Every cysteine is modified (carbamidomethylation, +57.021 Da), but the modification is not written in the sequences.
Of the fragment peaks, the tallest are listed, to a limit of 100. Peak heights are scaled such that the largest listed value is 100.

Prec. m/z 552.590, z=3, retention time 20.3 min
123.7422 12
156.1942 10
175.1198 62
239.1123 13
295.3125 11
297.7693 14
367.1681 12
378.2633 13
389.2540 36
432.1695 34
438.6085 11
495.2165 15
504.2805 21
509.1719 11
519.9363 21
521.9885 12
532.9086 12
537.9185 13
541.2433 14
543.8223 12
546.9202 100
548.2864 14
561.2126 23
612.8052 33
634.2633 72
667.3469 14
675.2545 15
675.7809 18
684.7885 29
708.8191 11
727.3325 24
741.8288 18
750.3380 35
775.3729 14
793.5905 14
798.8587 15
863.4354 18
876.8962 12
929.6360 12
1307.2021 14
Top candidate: RCDENTGRYDTLR
Estimated confidence: 0.99
Close rivals: nothing close
Mods: only the fixed ones
Formula: C65H106N24O25S
Matched intensity: 64%
Protein's organism: Trichoplusia ni
Observed mass: 1654.748 Da
Stretches of unproven order: C2-D3, T6-R8
Marked peaks:
546.9202,precursor-17^3+
634.2633,b10^2+
175.1198,y1
389.2540,y3
750.3380,y12^2+
432.1695,b3
612.8052,y10^2+
684.7885,b11^2+
561.2126,b4
504.2805,y4
741.8288,y12-17^2+
863.4354,y7-17
675.7809,b11-18^2+
675.2545,b5
495.2165,b8^2+
548.2864,y9^2+
667.3469,y5

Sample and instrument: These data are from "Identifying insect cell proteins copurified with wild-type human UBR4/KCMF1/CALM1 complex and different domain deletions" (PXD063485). Species: Trichoplusia ni. Sample conditions: strain: High Five cells; material: purified recombinant human UBR4/KCMF1/CALM1 complex with copurified insect proteins; extract: HisTrap affinity and size-exclusion purification. The proteins were cleaved with trypsin. Fragmentation by HCD; spectra measured on Orbitrap Exploris 480.